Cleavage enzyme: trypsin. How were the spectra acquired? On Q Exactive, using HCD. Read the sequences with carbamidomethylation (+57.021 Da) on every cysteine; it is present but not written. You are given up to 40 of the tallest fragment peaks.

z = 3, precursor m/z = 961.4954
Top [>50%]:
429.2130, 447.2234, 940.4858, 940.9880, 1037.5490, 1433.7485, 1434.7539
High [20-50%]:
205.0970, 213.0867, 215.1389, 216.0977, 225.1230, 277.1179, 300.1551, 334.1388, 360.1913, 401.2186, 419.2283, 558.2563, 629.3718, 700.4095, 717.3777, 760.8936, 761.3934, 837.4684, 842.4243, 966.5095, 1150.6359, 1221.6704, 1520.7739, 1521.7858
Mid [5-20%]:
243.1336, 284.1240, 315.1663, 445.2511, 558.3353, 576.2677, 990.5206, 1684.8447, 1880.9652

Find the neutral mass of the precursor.
Taking the proton mass 1.00728 off the m/z and then multiplying by 3 gives 2881.464 Da.

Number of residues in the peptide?
Number of residues: 27.

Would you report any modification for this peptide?
The answer is no.

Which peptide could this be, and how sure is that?
ELGFEITNVPVYSPDAIAEHAAIQAAR
Confidence: confident
Competing matches: -

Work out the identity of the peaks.
940.99 -> y18^2 13C, 447.22 -> b4, 940.49 -> y18^2, 1434.75 -> y14 13C, 1037.55 -> y10, 1433.75 -> y14, 429.21 -> b4-H2O, 837.47 -> y8, 215.14 -> a2, 334.14 -> int. GFE, 717.38 -> y14^2, 216.10 -> int. TN, 225.12 -> b2-H2O, 277.12 -> int. FE, 360.19 -> int. PVY, 205.10 -> int. GF, 558.26 -> b5-H2O, 966.51 -> y9, 1221.67 -> y12, 761.39 -> y15^2 13C, 700.41 -> y7, 1521.79 -> y15 13C, 760.89 -> y15^2, 842.42 -> y16^2, 419.23 -> a4, 1150.64 -> y11, 300.16 -> b3, 629.37 -> y6, 1520.77 -> y15, 213.09 -> int. PD, 315.17 -> int. TNV, 243.13 -> b2, 284.12 -> int. PDA, 445.25 -> y4, 558.34 -> y5, 576.27 -> b5

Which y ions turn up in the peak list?
y4, y5, y6, y7, y8, y9, y10, y11, y12, y14, y15, y16 and y18.

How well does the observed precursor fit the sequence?
Calculated m/z 961.4943 implies an error of +1.2 ppm.

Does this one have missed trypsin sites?
Missed sites: 0.